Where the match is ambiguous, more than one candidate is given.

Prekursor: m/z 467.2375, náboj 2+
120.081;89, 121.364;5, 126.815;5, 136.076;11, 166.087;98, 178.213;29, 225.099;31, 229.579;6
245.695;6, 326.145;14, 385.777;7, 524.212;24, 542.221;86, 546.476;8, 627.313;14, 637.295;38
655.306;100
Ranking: {"SHTTDLLF": "99%"}
Modifications: none
Elemental formula: C42H64N10O14
Monoisotopic mass: 932.4603 Da
Error: +0.1 ppm
Explained intensity: 87%
Cleavages seen: 5 of 7
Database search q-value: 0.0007
Protein: Nascent polypeptide-associated complex subunit alpha, muscle-specific form (LOC113493706, A0A7E5VGX9)
Neutral mass: 932.460 Da
Order not fixed by the main ion series: S1-H2, T4-D5
Peak labels: 120.08 imm(F), 166.09 y1, 225.10 b2, 326.15 b3, 524.21 b5-18, 542.22 b5, 627.31 a6, 637.30 b6-18, 655.31 b6

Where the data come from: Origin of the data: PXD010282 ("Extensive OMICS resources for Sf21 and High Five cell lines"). The study covers Spodoptera frugiperda and Trichoplusia ni. Recorded for this sample: strain: High Five; material: cells; extract: tryptic peptides, high pH reversed-phase prefractionated; method: MaxQuant Andromeda peak list, HCD FTMS. Peptides were generated by digestion with trypsin. Note that fragments of known charge are reported as if singly charged.